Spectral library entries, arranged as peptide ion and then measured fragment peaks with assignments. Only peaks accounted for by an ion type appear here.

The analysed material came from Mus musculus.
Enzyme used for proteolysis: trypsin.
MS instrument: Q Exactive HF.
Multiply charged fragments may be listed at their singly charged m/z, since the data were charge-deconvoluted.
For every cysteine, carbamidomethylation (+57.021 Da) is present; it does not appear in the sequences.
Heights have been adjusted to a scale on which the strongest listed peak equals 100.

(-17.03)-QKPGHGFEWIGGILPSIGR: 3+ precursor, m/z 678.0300
157.097 3 internal PS-28
159.091 22 immonium W
167.081 3 internal PS-18
175.118 7 y1
185.092 5 internal PS
195.087 3 internal GH
228.134 9 internal IGG
240.134 7 b2
265.156 18 y5^2+
272.174 4 internal WI-28
300.171 3 internal WI
341.218 4 internal IGGI
345.225 3 y3
432.258 9 y4
496.230 3 internal PGHGF
511.301 3 y5-18
512.286 8 y5-17
529.308 94 y5
531.259 4 b5
582.286 3 b10^2+
588.287 3 b6
625.275 8 internal PGHGFE
642.393 32 y6
755.480 5 y7
812.492 16 y8
846.400 3 b8-18
864.399 13 b8
869.519 100 y9
982.608 9 y10
1022.487 5 a9
1032.466 7 b9-18
1050.483 8 b9
1051.487 10 b9 isotope
1163.573 5 b10
1277.605 20 b12
1390.679 3 b13
Match probability: 99%

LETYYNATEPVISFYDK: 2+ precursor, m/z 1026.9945
147.112 9 y1
169.133 9 internal PV-28
186.087 4 internal NA
197.128 15 internal PV
213.086 14 internal ET-18
215.138 26 a2
231.096 5 internal ET
237.123 25 internal TY-28
243.133 52 b2
262.139 13 y2
265.118 18 internal TY
278.113 11 internal YN
299.138 12 internal YY-28
310.212 17 internal PVI
326.171 52 b3-18
327.133 8 internal YY
344.181 31 b3
425.202 27 y3
489.238 9 b4-18
572.269 29 y4
659.302 76 y5
772.385 34 y6
968.505 100 y8
1097.553 16 y9
1198.596 40 y10
1269.636 24 y11
1383.672 12 y12
Match probability: 99%

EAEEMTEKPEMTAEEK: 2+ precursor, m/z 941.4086
130.086 11 y1-17
147.113 18 y1
173.091 17 a2
183.076 18 b2-18
201.087 24 b2
227.102 8 internal PE
241.080 18 internal EE-18
258.145 29 y2-18
259.093 29 internal EE
276.155 15 y2
312.118 24 b3-18
330.128 26 b3
344.128 9 internal EMT-18
362.138 5 internal EMT
387.189 11 y3-18
405.199 5 y3
431.176 6 a4
441.164 23 b4-18
459.178 15 b4
476.236 18 y4
530.228 6 internal PEMTA
577.284 11 y5
659.268 14 internal PEMTAE
673.253 7 b6-18
708.327 11 y6
916.410 7 y8-18
917.405 11 y8-17
934.416 100 y8
1062.518 24 y9
1191.555 22 y10
1292.611 25 y11
Match probability: 99%